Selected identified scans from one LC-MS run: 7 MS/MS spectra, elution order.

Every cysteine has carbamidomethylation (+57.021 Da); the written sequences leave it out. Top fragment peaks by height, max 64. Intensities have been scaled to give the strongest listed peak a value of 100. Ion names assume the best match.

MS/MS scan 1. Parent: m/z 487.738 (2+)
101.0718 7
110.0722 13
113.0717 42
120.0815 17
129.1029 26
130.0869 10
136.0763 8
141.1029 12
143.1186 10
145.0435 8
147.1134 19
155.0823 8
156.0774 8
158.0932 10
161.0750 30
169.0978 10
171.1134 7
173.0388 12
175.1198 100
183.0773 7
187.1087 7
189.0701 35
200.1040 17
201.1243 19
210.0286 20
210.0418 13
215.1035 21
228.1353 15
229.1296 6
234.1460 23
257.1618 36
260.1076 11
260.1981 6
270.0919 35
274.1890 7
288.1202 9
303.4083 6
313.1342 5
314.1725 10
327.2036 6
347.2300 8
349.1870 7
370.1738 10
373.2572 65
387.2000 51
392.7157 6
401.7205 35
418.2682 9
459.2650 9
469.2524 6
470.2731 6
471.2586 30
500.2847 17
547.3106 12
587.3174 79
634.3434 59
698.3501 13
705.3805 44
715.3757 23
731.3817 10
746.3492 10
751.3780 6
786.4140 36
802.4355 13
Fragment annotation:
m/z 175.1198: y1 +R
m/z 387.2000: y3 +PD
m/z 500.2847: y4 +I
m/z 587.3174: y5 +S
m/z 715.3757: y6 +Q
m/z 786.4140: y7 +A
m/z 189.0701: b2 +GM
m/z 260.1076: b3 +A
m/z 158.0932: y1-NH3
m/z 370.1738: y3-NH3
m/z 698.3501: y6-NH3
m/z 349.1870: y6-H2O++
m/z 161.0750: a2
m/z 101.0718: imm. Q
Potential peptides: {"GMAQSIPDR": "very likely"}
Elemental formula: C39H67N13O14S | Termini: one end was not made by the enzyme

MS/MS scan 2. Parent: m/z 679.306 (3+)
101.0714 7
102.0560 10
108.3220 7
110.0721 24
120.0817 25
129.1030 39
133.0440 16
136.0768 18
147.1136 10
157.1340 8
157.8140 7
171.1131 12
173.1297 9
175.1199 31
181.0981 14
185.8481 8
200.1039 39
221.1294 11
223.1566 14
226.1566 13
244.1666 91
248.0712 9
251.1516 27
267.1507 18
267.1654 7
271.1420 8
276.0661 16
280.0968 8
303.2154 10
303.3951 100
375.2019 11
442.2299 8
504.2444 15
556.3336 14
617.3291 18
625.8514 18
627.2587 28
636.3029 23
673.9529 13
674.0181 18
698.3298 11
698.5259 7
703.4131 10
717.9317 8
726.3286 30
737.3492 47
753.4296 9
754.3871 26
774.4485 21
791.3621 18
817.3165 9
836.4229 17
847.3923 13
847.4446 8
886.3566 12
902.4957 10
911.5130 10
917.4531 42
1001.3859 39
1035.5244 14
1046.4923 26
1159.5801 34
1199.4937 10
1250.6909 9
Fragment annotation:
m/z 147.1136: y1 +K
m/z 244.1666: y2 +P
m/z 636.3029: y6
m/z 737.3492: y7 +T
m/z 836.4229: y8 +V
m/z 251.1516: b2 +HI
m/z 627.2587: b5 +SCE
m/z 726.3286: b6 +V
m/z 886.3566: b7 +C
m/z 1001.3859: b8 +D
m/z 1199.4937: b10 +PT
m/z 129.1030: y1-H2O
m/z 226.1566: y2-H2O
m/z 504.2444: y4-H2O
m/z 223.1566: a2
m/z 698.3298: a6
m/z 102.0560: imm. E
m/z 110.0721: imm. H
m/z 133.0440: imm. C(cam)
m/z 136.0768: imm. Y
Potential peptides: {"HISCEVCDPTVTGGYDPK isolated at M+1": "near certain"}
Elemental formula: C85H131N23O31S2

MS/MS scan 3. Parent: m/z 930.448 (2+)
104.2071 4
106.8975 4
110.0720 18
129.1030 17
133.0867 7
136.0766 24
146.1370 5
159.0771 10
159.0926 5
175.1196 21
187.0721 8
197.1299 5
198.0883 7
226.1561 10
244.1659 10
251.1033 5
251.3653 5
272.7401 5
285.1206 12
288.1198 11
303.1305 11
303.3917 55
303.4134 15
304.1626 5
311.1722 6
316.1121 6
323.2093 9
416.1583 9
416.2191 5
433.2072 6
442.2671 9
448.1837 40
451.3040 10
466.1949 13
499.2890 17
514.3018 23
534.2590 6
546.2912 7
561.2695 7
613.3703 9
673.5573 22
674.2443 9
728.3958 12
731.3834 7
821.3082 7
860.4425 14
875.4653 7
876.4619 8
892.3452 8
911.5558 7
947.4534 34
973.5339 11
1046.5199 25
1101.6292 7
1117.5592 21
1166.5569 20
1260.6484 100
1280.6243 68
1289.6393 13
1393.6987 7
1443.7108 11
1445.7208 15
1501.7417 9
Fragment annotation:
m/z 244.1659: y2 +PK
m/z 442.2671: y4 +PT
m/z 499.2890: y5 +G
m/z 731.3834: y7 +TM
m/z 947.4534: y9 +SE
m/z 1046.5199: y10 +V
m/z 1117.5592: y11 +A
m/z 1280.6243: y12 +Y
m/z 1393.6987: y13 +I
m/z 251.1033: b2 +YS
m/z 466.1949: b4 +NT
m/z 129.1030: y1-H2O
m/z 226.1561: y2-H2O
m/z 448.1837: b4-H2O
m/z 561.2695: b5-H2O
m/z 285.1206: internal SNT-H2O
m/z 303.1305: internal SNT
m/z 136.0766: imm. Y
Potential peptides: {"YSNTIYAVSETMGPTPK isolated at M+1": "very likely"}
Elemental formula: C82H127N19O28S

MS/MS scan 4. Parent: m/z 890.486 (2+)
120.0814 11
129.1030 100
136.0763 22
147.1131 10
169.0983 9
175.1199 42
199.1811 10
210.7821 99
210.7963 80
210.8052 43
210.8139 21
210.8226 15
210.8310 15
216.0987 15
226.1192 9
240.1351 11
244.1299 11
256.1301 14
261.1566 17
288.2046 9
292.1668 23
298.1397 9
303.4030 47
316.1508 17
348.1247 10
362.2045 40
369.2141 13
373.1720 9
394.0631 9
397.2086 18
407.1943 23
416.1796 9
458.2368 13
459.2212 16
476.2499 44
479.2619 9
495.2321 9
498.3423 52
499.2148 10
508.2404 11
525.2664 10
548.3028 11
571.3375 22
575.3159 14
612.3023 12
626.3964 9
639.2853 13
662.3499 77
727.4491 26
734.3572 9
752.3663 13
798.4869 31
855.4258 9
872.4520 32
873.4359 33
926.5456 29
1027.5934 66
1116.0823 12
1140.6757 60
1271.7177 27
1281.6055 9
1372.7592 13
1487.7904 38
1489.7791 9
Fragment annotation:
m/z 175.1199: y1 +R
m/z 288.2046: y2 +L
m/z 498.3423: y4 +PL
m/z 626.3964: y5 +Q
m/z 727.4491: y6 +T
m/z 798.4869: y7 +A
m/z 926.5456: y8 +Q
m/z 1027.5934: y9 +T
m/z 1140.6757: y10 +L
m/z 1271.7177: y11 +M
m/z 1372.7592: y12 +T
m/z 1487.7904: y13 +D
m/z 292.1668: b2 +YK
m/z 407.1943: b3 +D
m/z 508.2404: b4 +T
m/z 639.2853: b5 +M
m/z 752.3663: b6 +L
m/z 734.3572: b6-H2O
m/z 348.1247: internal DTM
m/z 136.0763: imm. Y
Potential peptides: {"YKDTMLTQATQPLLR isolated at M+1": "near certain"}
Elemental formula: C78H131N21O24S

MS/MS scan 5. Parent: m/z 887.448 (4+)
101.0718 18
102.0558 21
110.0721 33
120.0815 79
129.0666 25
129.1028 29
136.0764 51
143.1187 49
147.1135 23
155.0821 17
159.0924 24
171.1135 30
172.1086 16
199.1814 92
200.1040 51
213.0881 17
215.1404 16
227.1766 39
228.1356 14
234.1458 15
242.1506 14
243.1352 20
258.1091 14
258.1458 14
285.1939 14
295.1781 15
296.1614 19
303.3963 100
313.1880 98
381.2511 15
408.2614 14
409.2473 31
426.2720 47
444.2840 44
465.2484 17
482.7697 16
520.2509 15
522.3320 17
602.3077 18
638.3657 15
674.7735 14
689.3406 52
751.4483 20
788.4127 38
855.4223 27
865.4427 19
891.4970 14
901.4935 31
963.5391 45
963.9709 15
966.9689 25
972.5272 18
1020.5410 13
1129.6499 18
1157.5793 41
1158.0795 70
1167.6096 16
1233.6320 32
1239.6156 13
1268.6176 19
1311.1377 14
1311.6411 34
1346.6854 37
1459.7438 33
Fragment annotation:
m/z 147.1135: y1 +K
m/z 465.2484: y4 +FNG
m/z 602.3077: y5 +H
m/z 689.3406: y6 +S
m/z 788.4127: y7 +V
m/z 901.4935: y8 +L
m/z 972.5272: y9 +A
m/z 1233.6320: y12 +GGF
m/z 1459.7438: y14 +PE
m/z 1157.5793: y22++
m/z 1311.1377: y25++ +SGY
m/z 200.1040: b2 +QA
m/z 313.1880: b3 +I
m/z 426.2720: b4 +I
m/z 129.1028: y1-H2O
m/z 295.1781: b3-H2O
m/z 296.1614: b3-NH3
m/z 408.2614: b4-H2O
m/z 409.2473: b4-NH3
m/z 522.3320: b5-NH3
m/z 101.0718: a1
m/z 172.1086: a2
m/z 285.1939: a3
m/z 129.0666: internal GA
m/z 143.1187: internal LG-CO
m/z 171.1135: internal LG
m/z 199.1814: internal II-CO
m/z 227.1766: internal II
m/z 242.1506: internal LGA
m/z 258.1091: internal GAE
m/z 102.0558: imm. E
m/z 110.0721: imm. H
m/z 120.0815: imm. F
m/z 136.0764: imm. Y
m/z 1158.0795: y22++ M+1
m/z 1311.6411: y25++ M+1
Potential peptides: {"QAIILGAEESGYPSVVHGMFPEGGFALVSHFNGK isolated at M+1": "very likely"}
Elemental formula: C162H241N41O47S

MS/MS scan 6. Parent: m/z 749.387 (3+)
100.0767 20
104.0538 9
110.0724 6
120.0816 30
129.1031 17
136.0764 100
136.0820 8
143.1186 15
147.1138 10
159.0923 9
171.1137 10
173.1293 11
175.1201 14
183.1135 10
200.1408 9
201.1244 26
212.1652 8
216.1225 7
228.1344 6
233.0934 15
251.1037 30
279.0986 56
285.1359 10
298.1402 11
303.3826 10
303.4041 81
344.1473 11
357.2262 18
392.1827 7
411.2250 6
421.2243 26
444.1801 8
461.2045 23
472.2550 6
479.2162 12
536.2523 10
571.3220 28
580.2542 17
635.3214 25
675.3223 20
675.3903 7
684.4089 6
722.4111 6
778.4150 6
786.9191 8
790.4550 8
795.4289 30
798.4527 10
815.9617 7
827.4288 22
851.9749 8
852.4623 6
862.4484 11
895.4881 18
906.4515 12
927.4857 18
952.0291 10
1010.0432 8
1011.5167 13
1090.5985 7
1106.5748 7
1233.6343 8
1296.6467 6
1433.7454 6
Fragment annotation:
m/z 175.1201: y1 +R
m/z 421.2243: y3 +VM(ox)
m/z 536.2523: y4 +D
m/z 635.3214: y5 +V
m/z 862.4484: y7 +NI
m/z 827.4288: y13++
m/z 927.4857: y15++ +SL
m/z 279.0986: b2 +YD
m/z 392.1827: b3 +I
m/z 479.2162: b4 +S
m/z 357.2262: y3-CH4SO
m/z 472.2550: y4-CH4SO
m/z 571.3220: y5-CH4SO
m/z 684.4089: y6-CH4SO
m/z 798.4527: y7-CH4SO
m/z 795.4289: y13-CH4SO++
m/z 895.4881: y15-CH4SO++
m/z 461.2045: b4-H2O
m/z 251.1037: a2
m/z 104.0538: imm. M
m/z 120.0816: imm. F
m/z 136.0764: imm. Y
Potential peptides: {"YDISLPLRDFYNIVDVM(ox)R isolated at M+1": "near certain"}
Elemental formula: C102H157N25O30S

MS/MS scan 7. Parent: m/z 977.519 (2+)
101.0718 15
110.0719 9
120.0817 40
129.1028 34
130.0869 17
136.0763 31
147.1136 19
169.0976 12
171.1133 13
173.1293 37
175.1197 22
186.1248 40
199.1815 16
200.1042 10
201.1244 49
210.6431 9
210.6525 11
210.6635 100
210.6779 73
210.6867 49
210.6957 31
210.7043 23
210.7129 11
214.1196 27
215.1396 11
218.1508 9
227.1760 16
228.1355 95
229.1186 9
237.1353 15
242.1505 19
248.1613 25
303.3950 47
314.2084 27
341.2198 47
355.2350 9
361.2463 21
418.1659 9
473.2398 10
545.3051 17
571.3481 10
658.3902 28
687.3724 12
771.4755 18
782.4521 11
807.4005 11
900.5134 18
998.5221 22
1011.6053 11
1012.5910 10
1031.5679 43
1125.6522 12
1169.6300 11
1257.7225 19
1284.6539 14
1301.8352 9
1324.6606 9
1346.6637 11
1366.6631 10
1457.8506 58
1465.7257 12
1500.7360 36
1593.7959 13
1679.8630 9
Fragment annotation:
m/z 147.1136: y1 +K
m/z 248.1613: y2 +T
m/z 361.2463: y3 +L
m/z 1284.6539: y12
m/z 1500.7360: y14 +SE
m/z 228.1355: b2 +LN
m/z 341.2198: b3 +L
m/z 1465.7257: b14
m/z 1593.7959: b15 +Q
m/z 129.1028: y1-H2O
m/z 130.0869: y1-NH3
m/z 242.1505: internal AVA
m/z 314.2084: internal LLS
m/z 101.0718: imm. Q
m/z 120.0817: imm. F
Potential peptides: {"LNLLSEDFAQAVAAQLTK with a sodium ion in place of a proton (+21.982 Da) (unlocalised)": "very likely"}

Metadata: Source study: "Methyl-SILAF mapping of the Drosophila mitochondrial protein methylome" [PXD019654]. The origin of the sample is Drosophila melanogaster. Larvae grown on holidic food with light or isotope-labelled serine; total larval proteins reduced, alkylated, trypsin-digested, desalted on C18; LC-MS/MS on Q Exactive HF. Protease: trypsin. The experiment used HCD for fragmentation.